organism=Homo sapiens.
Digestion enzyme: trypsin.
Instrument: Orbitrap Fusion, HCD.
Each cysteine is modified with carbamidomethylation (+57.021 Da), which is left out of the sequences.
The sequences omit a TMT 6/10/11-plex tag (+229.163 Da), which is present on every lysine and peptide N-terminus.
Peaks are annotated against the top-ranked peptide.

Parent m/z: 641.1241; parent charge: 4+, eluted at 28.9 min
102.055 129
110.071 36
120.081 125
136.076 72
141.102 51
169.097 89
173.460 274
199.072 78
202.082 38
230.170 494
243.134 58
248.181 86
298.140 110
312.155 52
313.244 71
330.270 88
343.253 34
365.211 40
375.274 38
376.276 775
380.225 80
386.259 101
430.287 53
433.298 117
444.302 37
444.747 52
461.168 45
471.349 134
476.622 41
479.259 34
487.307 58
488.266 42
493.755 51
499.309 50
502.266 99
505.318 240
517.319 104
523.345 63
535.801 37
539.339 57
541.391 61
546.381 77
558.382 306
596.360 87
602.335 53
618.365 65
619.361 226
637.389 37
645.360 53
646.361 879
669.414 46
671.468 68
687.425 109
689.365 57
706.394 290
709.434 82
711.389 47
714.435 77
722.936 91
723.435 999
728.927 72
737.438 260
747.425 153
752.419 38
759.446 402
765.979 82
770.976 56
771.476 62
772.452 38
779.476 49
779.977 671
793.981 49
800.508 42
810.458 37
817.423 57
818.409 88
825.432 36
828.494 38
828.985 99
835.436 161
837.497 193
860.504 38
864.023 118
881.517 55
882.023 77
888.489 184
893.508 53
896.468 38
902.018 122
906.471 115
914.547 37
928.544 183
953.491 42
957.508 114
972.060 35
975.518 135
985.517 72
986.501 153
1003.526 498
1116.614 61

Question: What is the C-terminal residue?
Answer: Lysine, K.

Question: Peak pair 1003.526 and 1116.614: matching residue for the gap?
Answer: The step is 113.088; leucine or isoleucine (L/I) has residue mass 113.084 and matches it.

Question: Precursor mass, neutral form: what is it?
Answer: The value is 2560.467 Da, the product of (m/z − 1.00728) and 4.

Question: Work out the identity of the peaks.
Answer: 376.276 -> y1 +K, 505.318 -> y2 +E, 619.361 -> y3 +N, 706.394 -> y4 +S, 835.436 -> y5 +E, 906.471 -> y6 +A, 1003.526 -> y7 +P, 502.266 -> y7++, 1116.614 -> y8 +L, 737.438 -> y9++ +K, 793.981 -> y10++ +L, 837.497 -> y11++ +S, 902.018 -> y12++ +E, 430.287 -> b2 +SL, 517.319 -> b3 +S, 646.361 -> b4 +E, 759.446 -> b5 +L, 888.489 -> b6 +E, 975.518 -> b7 +S, 723.435 -> b9++ +LK, 779.977 -> b10++ +L, 864.023 -> b12++ +PA, 928.544 -> b13++ +E, 972.060 -> b14++ +S, 487.307 -> y2-H2O, 602.335 -> y3-NH3, 689.365 -> y4-NH3, 817.423 -> y5-H2O, 818.409 -> y5-NH3, 985.517 -> y7-H2O, 986.501 -> y7-NH3, 493.755 -> y7-NH3++, 728.927 -> y9-NH3++, 828.985 -> y11-NH3++, 893.508 -> y12-NH3++, 499.309 -> b3-H2O, 957.508 -> b7-H2O, 714.435 -> b9-H2O++, 770.976 -> b10-H2O++, 618.365 -> a4, 141.102 -> PA-CO internal, 169.097 -> PA internal, 202.082 -> SN internal, 243.134 -> EL internal, 298.140 -> PAE internal, 471.349 -> LK internal, 558.382 -> SLK internal, 671.468 -> SLKL internal, 687.425 -> ESLK internal, 102.055 -> imm. E, 230.170 -> whole tag, 771.476 -> b10-H2O++ iso1

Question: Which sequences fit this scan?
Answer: SLSELESLKLPAESNEK
Posterior probability: 99%

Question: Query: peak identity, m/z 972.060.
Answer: Ion b14++ is the peak at m/z 972.060: the first 14 residues (SLSELESLKLPAES), charge 2+.

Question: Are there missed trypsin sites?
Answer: n = 1; after K9.

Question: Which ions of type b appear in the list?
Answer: b2, b3, b4, b5, b6, b7, b9, b10, b12, b13 and b14.